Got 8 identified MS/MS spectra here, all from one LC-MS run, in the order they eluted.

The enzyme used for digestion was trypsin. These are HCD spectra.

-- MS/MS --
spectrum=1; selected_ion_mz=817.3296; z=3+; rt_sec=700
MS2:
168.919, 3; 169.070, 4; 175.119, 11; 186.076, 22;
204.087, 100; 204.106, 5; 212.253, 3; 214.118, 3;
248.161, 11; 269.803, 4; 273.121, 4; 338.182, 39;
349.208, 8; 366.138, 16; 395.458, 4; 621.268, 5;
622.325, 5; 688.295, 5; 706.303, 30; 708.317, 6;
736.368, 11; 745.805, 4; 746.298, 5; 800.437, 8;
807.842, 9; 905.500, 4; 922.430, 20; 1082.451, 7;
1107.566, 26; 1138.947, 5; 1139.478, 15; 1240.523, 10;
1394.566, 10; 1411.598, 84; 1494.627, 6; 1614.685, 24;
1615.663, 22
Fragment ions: 186.076: HexNAc-H2O oxonium; 204.087: HexNAc oxonium; 248.161: y2; 273.121: b3; 349.208: y3; 366.138: HexHexNAc oxonium; 622.325: y5; 706.303: Y0^2; 736.368: y6; 807.842: Y1^2; 922.430: y8; 1082.451: y9; 1139.478: y10; 1240.523: y11; 1411.598: Y0; 1614.685: Y1
Call: NGTGC(+57.02)GENC(+57.02)LTTK plus an N-glycan near 1038 Da; its composition is open
Estimated probability: 0.90

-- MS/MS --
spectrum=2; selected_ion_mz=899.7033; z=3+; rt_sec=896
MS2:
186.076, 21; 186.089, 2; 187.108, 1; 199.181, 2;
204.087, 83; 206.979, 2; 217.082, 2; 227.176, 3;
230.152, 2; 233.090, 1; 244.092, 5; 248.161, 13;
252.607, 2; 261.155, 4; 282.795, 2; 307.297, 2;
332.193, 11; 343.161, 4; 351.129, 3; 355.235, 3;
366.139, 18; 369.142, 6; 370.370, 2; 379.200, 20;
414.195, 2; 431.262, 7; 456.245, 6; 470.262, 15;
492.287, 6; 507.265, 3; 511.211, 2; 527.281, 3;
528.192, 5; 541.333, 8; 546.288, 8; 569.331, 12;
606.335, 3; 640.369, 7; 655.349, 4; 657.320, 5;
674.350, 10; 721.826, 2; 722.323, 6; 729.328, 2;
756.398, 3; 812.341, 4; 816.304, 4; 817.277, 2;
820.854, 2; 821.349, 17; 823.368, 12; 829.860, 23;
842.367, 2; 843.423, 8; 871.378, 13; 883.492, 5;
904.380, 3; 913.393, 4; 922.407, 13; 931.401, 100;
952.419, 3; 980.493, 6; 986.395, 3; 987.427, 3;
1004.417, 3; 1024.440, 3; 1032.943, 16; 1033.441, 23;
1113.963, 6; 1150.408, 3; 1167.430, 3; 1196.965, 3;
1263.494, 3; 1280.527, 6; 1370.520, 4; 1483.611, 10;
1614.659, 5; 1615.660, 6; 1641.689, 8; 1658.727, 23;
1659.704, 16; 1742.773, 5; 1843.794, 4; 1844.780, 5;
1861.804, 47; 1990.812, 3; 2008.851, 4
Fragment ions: 186.076: HexNAc-H2O oxonium; 204.087: HexNAc oxonium; 217.082: b2; 230.152: y2-H2O; 248.161: y2; 366.139: HexHexNAc oxonium; 379.200: y3; 492.287: y4; 528.192: Hex2HexNAc oxonium; 655.349: y5; 721.826: y12^2; 756.398: y6; 816.304: b7; 829.860: Y0^2; 843.423: y7; 931.401: Y1^2; 980.493: y8; 1004.417: Y1+Fuc^2; 1032.943: Y2^2; 1033.441: Y2^2 isotope; 1113.963: Y3^2; 1150.408: b10-NH3; 1167.430: b10; 1263.494: b11-NH3; 1280.527: b11; 1658.727: Y0; 1861.804: Y1
Call: TDSTC(+57.02)N(+1038.38)HSTYIMTK
Estimated probability: 0.90

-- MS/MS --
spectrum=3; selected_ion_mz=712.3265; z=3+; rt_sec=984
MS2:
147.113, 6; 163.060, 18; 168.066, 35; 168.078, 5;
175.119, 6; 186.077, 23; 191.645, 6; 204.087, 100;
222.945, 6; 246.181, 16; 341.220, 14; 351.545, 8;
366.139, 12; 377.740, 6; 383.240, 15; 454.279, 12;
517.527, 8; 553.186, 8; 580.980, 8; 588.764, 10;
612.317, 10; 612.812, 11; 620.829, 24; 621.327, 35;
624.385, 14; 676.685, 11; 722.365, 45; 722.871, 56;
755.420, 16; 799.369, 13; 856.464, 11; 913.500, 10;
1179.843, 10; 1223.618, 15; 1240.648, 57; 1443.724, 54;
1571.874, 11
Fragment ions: 147.113: y1; 168.066: HexNAc-2H2O oxonium; 186.077: HexNAc-H2O oxonium; 204.087: HexNAc oxonium; 246.181: y2; 366.139: HexHexNAc oxonium; 383.240: y3; 454.279: y4; 620.829: Y0^2; 621.327: Y0^2 isotope; 624.385: y6; 722.365: Y1^2; 722.871: Y1^2 isotope; 755.420: y7; 856.464: y8; 913.500: y9; 1240.648: Y0; 1443.724: Y1
Call: VGGN(+892.32)GTMGLAHVK as its M+2 isotope
Estimated probability: 0.90

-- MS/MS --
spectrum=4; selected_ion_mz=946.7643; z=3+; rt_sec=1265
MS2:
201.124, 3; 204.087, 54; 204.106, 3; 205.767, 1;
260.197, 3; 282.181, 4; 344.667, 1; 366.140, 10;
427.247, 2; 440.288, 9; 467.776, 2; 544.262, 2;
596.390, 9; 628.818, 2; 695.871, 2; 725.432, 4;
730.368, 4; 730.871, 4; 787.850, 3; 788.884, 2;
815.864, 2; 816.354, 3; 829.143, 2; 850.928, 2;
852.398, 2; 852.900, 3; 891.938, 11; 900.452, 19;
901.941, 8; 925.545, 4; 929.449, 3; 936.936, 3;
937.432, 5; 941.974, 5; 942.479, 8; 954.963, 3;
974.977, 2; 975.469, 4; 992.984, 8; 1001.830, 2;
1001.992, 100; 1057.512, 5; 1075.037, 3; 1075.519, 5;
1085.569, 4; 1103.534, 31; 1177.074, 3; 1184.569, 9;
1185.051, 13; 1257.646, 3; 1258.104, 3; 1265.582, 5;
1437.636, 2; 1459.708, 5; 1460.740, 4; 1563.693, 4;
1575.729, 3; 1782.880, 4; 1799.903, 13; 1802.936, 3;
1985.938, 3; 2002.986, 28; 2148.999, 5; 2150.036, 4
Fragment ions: 201.124: b2; 204.087: HexNAc oxonium; 282.181: b3-H2O; 366.140: HexHexNAc oxonium; 440.288: y4; 544.262: b5; 596.390: y5; 725.432: y6; 900.452: Y0^2; 925.545: y8; 1001.992: Y1^2; 1085.569: y9; 1103.534: Y2^2; 1184.569: Y3^2; 1265.582: Y4^2; 1799.903: Y0; 2002.986: Y1
Call: VTVEDGNC(+57.02)TVERPPVK, glycosylated (about 1038 Da of glycan, composition uncertain)
Estimated probability: 0.90

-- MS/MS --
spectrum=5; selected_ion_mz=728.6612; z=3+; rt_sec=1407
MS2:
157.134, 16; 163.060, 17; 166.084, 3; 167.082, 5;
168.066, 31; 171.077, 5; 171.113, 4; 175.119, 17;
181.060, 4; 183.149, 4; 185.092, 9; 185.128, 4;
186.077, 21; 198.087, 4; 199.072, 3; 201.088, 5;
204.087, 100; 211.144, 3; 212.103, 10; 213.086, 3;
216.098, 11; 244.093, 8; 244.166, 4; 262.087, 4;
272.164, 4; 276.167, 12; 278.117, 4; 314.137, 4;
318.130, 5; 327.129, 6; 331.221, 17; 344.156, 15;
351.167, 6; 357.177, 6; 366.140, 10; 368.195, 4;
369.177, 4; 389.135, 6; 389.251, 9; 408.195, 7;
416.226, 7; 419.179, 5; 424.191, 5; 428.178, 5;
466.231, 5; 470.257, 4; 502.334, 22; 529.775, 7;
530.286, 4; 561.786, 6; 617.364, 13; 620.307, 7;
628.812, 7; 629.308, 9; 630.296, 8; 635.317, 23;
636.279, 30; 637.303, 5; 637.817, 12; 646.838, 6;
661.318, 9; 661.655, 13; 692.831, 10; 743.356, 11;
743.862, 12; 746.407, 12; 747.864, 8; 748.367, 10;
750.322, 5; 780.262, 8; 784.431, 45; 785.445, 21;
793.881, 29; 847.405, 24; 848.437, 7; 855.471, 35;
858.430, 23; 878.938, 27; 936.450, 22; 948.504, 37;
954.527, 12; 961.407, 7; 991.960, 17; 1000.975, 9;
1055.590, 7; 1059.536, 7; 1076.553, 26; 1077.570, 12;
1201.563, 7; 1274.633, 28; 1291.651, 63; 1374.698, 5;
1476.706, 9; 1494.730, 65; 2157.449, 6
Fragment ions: 168.066: HexNAc-2H2O oxonium; 175.119: y1; 186.077: HexNAc-H2O oxonium; 198.087: b2-H2O; 199.072: b2-NH3; 204.087: HexNAc oxonium; 216.098: b2; 276.167: y2; 327.129: b3-NH3; 344.156: b3; 366.140: HexHexNAc oxonium; 389.251: y3; 428.178: b4-NH3; 502.334: y4; 529.775: y9-H2O^2; 617.364: y5; 746.407: y6; 747.864: Y1^2; 748.367: Y1^2 isotope; 948.504: y8; 1059.536: y9-NH3; 1076.553: y9; 1291.651: Y0; 1494.730: Y1
Call: TN(+892.32)QTTEDLLTR
Estimated probability: 0.90

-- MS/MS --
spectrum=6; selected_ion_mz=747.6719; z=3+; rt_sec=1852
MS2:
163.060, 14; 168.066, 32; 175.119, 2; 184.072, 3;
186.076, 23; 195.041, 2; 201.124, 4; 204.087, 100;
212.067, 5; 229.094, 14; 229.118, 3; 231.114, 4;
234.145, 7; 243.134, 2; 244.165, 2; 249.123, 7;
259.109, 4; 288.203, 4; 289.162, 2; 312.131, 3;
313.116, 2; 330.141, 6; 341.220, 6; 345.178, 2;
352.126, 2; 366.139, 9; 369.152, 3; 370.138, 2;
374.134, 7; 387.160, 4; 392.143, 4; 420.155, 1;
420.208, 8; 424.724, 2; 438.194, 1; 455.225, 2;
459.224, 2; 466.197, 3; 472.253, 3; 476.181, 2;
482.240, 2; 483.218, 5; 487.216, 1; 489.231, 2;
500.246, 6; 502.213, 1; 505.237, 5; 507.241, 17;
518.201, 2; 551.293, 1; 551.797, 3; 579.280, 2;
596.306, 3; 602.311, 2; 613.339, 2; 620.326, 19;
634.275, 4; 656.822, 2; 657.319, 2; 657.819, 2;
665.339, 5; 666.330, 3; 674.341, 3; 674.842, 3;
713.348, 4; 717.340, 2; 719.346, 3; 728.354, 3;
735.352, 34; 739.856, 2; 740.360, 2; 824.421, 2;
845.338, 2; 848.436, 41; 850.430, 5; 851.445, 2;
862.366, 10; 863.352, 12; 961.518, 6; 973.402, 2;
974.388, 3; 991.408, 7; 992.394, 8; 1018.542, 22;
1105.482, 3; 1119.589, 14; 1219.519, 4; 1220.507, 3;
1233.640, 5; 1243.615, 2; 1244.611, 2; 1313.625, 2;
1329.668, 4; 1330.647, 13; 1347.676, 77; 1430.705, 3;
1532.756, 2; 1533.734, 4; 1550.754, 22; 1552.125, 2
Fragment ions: 168.066: HexNAc-2H2O oxonium; 186.076: HexNAc-H2O oxonium; 201.124: int LS; 204.087: HexNAc oxonium; 212.067: b2-NH3; 229.094: b2; 229.118: int ID; 234.145: y2; 312.131: b3-H2O; 313.116: b3-NH3; 330.141: b3; 345.178: y3-H2O; 366.139: HexHexNAc oxonium; 369.152: b4-H2O; 370.138: b4-NH3; 387.160: b4; 420.208: y4; 424.724: y8^2; 472.253: a5; 482.240: b5-H2O; 483.218: b5-NH3; 489.231: y5-H2O; 500.246: b5; 507.241: y5; 551.293: y11-H2O^2; 551.797: y11-H2O^2 isotope; 596.306: b6-NH3; 602.311: y6-H2O; 620.326: y6; 674.341: Y0^2; 674.842: Y0^2 isotope; 717.340: y7-H2O; 728.354: b7; 735.352: y7; 824.421: b8-NH3; 848.436: y8; 961.518: y9; 1018.542: y10; 1119.589: y11; 1233.640: y12; 1347.676: Y0; 1550.754: Y1
Call: N(+892.32)NTGIIDLSGESK as its M+1 isotope
Estimated probability: 0.90

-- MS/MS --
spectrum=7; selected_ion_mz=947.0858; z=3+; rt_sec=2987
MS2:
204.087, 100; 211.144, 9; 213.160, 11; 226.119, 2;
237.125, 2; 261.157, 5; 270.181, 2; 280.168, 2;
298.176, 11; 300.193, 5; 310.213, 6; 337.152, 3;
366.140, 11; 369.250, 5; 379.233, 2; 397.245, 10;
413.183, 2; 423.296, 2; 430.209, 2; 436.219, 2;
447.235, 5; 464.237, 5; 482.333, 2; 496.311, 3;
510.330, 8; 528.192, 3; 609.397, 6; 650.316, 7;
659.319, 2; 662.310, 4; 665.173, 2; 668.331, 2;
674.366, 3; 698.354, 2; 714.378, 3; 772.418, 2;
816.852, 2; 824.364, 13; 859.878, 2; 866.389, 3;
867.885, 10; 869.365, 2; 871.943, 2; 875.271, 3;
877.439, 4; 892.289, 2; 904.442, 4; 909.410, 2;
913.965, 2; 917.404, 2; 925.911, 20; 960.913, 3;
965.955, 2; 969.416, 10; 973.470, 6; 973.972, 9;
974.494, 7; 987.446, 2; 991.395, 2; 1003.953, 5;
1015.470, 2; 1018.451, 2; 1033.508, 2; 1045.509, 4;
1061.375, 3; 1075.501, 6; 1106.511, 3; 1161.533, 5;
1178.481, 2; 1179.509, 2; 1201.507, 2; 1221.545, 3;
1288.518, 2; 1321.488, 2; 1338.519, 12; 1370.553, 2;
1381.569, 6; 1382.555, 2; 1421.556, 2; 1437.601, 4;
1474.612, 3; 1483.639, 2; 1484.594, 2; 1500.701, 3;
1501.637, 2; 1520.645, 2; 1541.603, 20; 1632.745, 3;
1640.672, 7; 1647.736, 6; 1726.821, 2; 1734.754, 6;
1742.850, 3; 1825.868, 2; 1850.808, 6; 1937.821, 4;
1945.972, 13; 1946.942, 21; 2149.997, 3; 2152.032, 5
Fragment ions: 204.087: HexNAc oxonium; 211.144: int PL; 213.160: b2; 261.157: y2; 280.168: int SPL-H2O; 298.176: int SPL; 300.193: b3; 310.213: int PLV; 366.140: HexHexNAc oxonium; 369.250: a4; 379.233: b4-H2O; 397.245: b4; 430.209: y3-NH3; 447.235: y3; 482.333: a5; 510.330: b5; 528.192: Hex2HexNAc oxonium; 609.397: b6; 674.366: y5; 824.364: y13^2; 867.885: y14^2; 917.404: y15^2; 973.972: Y0^2; 1018.451: y8; 1075.501: Y1^2; 1178.481: y9; 1321.488: y10-NH3; 1338.519: y10; 1370.553: b12-NH3; 1437.601: y11; 1483.639: b13-NH3; 1500.701: b13; 1647.736: y13; 1734.754: y14; 1946.942: Y0; 2149.997: Y1
Call: IVSPLVC(+57.02)C(+57.02)DNDNLWN(+892.32)K
Estimated probability: 0.90

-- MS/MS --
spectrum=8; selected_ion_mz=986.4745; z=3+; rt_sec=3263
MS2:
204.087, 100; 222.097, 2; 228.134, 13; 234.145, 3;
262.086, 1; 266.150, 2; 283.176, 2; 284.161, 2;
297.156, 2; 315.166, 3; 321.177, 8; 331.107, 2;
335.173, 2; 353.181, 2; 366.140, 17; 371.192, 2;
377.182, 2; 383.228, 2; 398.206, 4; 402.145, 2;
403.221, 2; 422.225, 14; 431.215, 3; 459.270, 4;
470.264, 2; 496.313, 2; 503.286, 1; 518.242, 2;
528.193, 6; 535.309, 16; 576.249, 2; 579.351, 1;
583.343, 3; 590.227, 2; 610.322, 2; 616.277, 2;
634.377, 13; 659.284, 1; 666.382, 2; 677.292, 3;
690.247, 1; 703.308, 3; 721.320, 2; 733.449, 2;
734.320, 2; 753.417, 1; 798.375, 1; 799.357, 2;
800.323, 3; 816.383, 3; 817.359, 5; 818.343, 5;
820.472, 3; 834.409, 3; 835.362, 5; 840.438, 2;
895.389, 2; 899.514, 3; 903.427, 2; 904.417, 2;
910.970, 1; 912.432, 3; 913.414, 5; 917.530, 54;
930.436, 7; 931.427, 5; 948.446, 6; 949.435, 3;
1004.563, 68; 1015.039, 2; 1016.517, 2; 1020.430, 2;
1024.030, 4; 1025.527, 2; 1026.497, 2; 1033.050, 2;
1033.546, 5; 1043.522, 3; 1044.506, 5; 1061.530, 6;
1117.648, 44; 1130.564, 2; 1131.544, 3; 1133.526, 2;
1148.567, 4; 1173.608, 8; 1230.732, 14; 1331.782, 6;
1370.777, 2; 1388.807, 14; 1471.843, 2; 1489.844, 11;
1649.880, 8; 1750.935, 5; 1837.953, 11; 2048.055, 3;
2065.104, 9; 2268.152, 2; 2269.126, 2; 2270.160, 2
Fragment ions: 204.087: HexNAc oxonium; 228.134: b2; 234.145: y2; 262.086: int TC(+57.02); 266.150: int PSV-H2O; 284.161: int PSV; 297.156: b3-H2O; 315.166: b3; 321.177: y3; 366.140: HexHexNAc oxonium; 371.192: int SPSV; 383.228: int PSVV; 398.206: b4-H2O; 422.225: y4; 459.270: y9^2; 496.313: int PSVVL; 528.193: Hex2HexNAc oxonium; 535.309: y5; 576.249: b5; 634.377: y6; 659.284: b6-H2O; 677.292: b6; 733.449: y7; 734.320: b7; 817.359: b8-H2O; 818.343: b8-NH3; 820.472: y8; 835.362: b8; 899.514: y9-H2O; 910.970: y18-NH3^2; 917.530: y9; 930.436: b9-H2O; 931.427: b9-NH3; 948.446: b9; 1004.563: y10; 1033.050: Y0^2; 1043.522: b10-H2O; 1044.506: b10-NH3; 1061.530: b10; 1117.648: y11; 1131.544: b11-NH3; 1148.567: b11; 1230.732: y12; 1331.782: y13; 1388.807: y14; 1471.843: y15-H2O; 1489.844: y15; 1649.880: y16; 1750.935: y17; 1837.953: y18; 2065.104: Y0; 2268.152: Y1
Call: N(+892.32)ISTC(+57.02)TGTLLSPSVVLTSSK
Estimated probability: 0.90